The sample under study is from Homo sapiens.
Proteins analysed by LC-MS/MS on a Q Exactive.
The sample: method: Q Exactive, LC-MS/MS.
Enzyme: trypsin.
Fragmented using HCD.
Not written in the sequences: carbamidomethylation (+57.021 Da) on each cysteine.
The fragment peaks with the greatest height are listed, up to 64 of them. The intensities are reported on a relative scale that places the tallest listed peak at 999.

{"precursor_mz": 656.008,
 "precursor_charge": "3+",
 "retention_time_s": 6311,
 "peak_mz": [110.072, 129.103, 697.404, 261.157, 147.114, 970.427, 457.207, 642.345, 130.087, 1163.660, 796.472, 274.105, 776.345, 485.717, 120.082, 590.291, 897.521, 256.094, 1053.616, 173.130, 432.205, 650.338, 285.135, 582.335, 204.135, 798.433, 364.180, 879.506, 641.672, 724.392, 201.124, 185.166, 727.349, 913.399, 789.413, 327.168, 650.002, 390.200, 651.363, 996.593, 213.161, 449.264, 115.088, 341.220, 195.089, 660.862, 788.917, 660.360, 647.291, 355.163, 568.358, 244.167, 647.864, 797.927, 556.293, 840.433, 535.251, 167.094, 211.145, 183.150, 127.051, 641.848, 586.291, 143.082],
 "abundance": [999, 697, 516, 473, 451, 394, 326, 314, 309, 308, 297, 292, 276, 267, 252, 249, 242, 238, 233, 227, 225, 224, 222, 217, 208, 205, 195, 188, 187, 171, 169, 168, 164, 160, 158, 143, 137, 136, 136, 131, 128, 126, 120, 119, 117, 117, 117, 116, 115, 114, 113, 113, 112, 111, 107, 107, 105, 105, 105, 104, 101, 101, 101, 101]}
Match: [+43.0058]-VLRGVEVTVGHEQEEGGK
Conf.: high, 99%
Calculated mass: 1964.9916 Da; Intensity explained: 63%; Order not fixed by the main ion series: L2-V5
Labelled peaks:
| m/z | ion |
|---|---|
| 110.072 | Imm-H |
| 115.088 | a1 |
| 129.103 | y1-H2O |
| 130.087 | y1-NH3 |
| 143.082 | b1 |
| 147.114 | y1 |
| 167.094 | internal GH-CO |
| 173.130 | internal VT-CO |
| 195.089 | internal GH |
| 201.124 | internal VT |
| 204.135 | y2 |
| 261.157 | y3 |
| 390.200 | y4 |
| 449.264 | b8++ |
| 457.207 | y8++ |
| 485.717 | y9++ |
| 535.251 | y10++ |
| 568.358 | b5 |
| 650.002 | p-H2O+++ |
| 650.338 | p-NH3+++ |
| 660.360 | b12++ |
| 660.862 | b12++ isotope |
| 697.404 | b6 |
| 724.392 | b13++ |
| 776.345 | y7 |
| 788.917 | b14++ |
| 789.413 | b14++ isotope |
| 796.472 | b7 |
| 879.506 | b8-H2O |
| 897.521 | b8 |
| 913.399 | y8 |
| 970.427 | y9 |
| 996.593 | b9 |
| 1053.616 | b10 |